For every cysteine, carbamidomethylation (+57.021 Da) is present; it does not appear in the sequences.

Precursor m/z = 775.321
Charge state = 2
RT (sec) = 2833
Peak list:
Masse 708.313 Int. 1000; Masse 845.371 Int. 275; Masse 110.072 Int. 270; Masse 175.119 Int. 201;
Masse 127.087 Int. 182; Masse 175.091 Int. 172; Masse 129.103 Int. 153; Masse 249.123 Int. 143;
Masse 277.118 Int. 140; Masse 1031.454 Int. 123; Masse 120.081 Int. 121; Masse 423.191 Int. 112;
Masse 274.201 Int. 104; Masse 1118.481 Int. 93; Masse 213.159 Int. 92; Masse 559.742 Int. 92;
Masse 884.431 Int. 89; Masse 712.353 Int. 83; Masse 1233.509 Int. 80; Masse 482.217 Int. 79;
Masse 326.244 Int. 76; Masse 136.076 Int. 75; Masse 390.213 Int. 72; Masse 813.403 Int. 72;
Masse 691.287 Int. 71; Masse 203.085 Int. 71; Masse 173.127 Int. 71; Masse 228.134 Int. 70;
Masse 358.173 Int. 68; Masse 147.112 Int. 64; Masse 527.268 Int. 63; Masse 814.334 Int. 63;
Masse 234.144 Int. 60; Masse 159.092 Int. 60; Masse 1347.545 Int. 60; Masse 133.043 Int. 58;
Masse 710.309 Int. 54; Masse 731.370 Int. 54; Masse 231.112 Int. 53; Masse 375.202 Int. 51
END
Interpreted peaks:
110.072: immonium H
120.081: immonium F
133.043: immonium C(cam)
159.092: immonium W
175.091: a2+
175.119: y1+
203.085: b2+
423.191: y6++
482.217: y3+
559.742: y8++
691.287: y5-NH3+
708.313: y5+
845.371: y6+
1031.454: y7+
1118.481: y8+
1233.509: y9+
1347.545: y10+
ID: AMNN[+0.9840]SWHPECFR (fairly confident, 95%)
PTMs: deamidation on N4 | Calculated mass: 1548.6238 Da | Matched intensity: 60% | Bonds covered: 8 of 11 | Taxon: Homo sapiens | Observed mass: 1548.627 Da | Residues whose order the peaks leave open: A1-M2, P8-E9, C10-F11

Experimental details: Derived from Homo sapiens. For digestion, trypsin was used. Method used for fragmentation: HCD.